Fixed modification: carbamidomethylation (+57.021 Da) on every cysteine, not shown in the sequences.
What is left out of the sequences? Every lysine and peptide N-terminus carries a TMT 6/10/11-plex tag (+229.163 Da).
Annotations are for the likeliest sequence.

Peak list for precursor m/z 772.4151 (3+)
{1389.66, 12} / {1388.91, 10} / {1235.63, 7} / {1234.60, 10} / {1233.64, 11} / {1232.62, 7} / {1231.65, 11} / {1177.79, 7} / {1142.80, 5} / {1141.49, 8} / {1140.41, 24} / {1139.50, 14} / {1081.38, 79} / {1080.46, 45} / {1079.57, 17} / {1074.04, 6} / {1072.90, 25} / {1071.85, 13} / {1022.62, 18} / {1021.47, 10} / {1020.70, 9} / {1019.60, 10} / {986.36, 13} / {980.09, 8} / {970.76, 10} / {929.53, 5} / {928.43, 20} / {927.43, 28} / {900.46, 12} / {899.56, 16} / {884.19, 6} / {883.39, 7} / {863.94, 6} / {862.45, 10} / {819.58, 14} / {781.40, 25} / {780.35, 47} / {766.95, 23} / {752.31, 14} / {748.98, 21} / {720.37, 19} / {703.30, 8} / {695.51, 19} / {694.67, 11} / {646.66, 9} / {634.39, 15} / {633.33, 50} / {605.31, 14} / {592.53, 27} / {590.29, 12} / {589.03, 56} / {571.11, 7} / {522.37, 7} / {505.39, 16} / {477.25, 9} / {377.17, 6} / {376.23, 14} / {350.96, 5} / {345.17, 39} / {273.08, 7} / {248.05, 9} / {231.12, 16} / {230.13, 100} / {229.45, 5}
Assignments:
y1	376.23
y2	505.39
y3	592.53
y4	720.37
y5	819.58
y6++	589.03
y7++	646.66
y8	1388.91
y12++	986.36
b1	345.17
b3	633.33
b4	780.35
b5	927.43
b7	1139.50
b8++	748.98
b10++	862.45
b12++	970.76
y4-NH3	703.30
a2	477.25
a3	605.31
a4	752.31
b3 isotope	634.39
b4 isotope	781.40
b5 isotope	928.43
Sequence: DCQFFPDKVQSEK (almost certain, 99%)
PTMs: only the fixed ones
Elemental formula: C95[13C]12H166N21[15N]3O30S
Calculated mass: 2314.2236 Da
Error: -0.1 ppm
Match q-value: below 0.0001
Precursor neutral mass: 2314.223 Da
Order not shown by the fragments: C2-Q3

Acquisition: The specimen is from Mus musculus. The protease here was trypsin. The data come from Orbitrap Eclipse. Fragment m/z values are accurate only to about 0.5.